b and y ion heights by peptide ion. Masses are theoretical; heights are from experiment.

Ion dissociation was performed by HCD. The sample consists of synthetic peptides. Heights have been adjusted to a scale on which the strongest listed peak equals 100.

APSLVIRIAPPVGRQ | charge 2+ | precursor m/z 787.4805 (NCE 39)
Mz: 147.076; h: 100; label: y1
Mz: 169.097; h: 32; label: b2
Mz: 256.129; h: 59; label: b3
Mz: 303.178; h: 7; label: y2
Mz: 360.199; h: 8; label: y3
Mz: 369.213; h: 43; label: b4
Mz: 425.779; h: 12; label: b8(2+)
Mz: 461.298; h: 7; label: b9(2+)
Mz: 468.282; h: 37; label: b5
Mz: 509.824; h: 11; label: b10(2+)
Mz: 553.843; h: 9; label: y10(2+)
Mz: 556.320; h: 10; label: y5
Mz: 581.366; h: 9; label: b6
Mz: 603.378; h: 6; label: y11(2+)
Mz: 653.373; h: 80; label: y6
Mz: 714.446; h: 53; label: b14(2+)
Mz: 724.410; h: 53; label: y7
Mz: 737.467; h: 39; label: b7
Mz: 751.962; h: 8; label: y14(2+)
Mz: 837.494; h: 43; label: y8
Mz: 850.551; h: 28; label: b8
Mz: 921.588; h: 67; label: b9
Mz: 1214.762; h: 12; label: b12
Mz: 1271.783; h: 12; label: b13

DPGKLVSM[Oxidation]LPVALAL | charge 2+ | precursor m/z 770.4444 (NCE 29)
Mz: 132.102; h: 6; label: y1
Mz: 203.139; h: 27; label: y2
Mz: 213.087; h: 2; label: b2
Mz: 270.108; h: 2; label: b3
Mz: 316.223; h: 7; label: y3
Mz: 387.260; h: 5; label: y4
Mz: 398.203; h: 8; label: b4
Mz: 422.715; h: 5; label: b8(2+)
Mz: 479.257; h: 26; label: b9(2+)
Mz: 511.287; h: 6; label: b5
Mz: 527.784; h: 43; label: b10(2+)
Mz: 577.318; h: 61; label: b11(2+)
Mz: 583.381; h: 15; label: y6
Mz: 610.356; h: 25; label: b6
Mz: 612.836; h: 100; label: b12(2+)
Mz: 664.405; h: 1; label: y13(2+)
Mz: 669.378; h: 21; label: b13(2+)
Mz: 696.465; h: 3; label: y7
Mz: 697.388; h: 3; label: b7
Mz: 704.897; h: 10; label: b14(2+)
Mz: 844.423; h: 13; label: b8
Mz: 930.533; h: 3; label: y9
Mz: 957.507; h: 60; label: b9
Mz: 1054.560; h: 2; label: b10
Mz: 1153.629; h: 14; label: b11
Mz: 1224.666; h: 32; label: b12
Mz: 1337.750; h: 6; label: b13

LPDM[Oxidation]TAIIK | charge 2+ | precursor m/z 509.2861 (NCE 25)
Mz: 147.113; h: 6; label: y1
Mz: 211.144; h: 3; label: b2
Mz: 260.197; h: 4; label: y2
Mz: 326.171; h: 1; label: b3
Mz: 373.281; h: 1; label: y3
Mz: 404.218; h: 2; label: y7(2+)
Mz: 444.318; h: 1; label: y4
Mz: 452.744; h: 100; label: y8(2+)
Mz: 473.206; h: 1; label: b4
Mz: 545.366; h: 2; label: y5
Mz: 574.254; h: 1; label: b5
Mz: 645.291; h: 3; label: b6
Mz: 692.401; h: 2; label: y6
Mz: 758.375; h: 6; label: b7
Mz: 807.428; h: 11; label: y7
Mz: 871.459; h: 3; label: b8
Mz: 904.481; h: 10; label: y8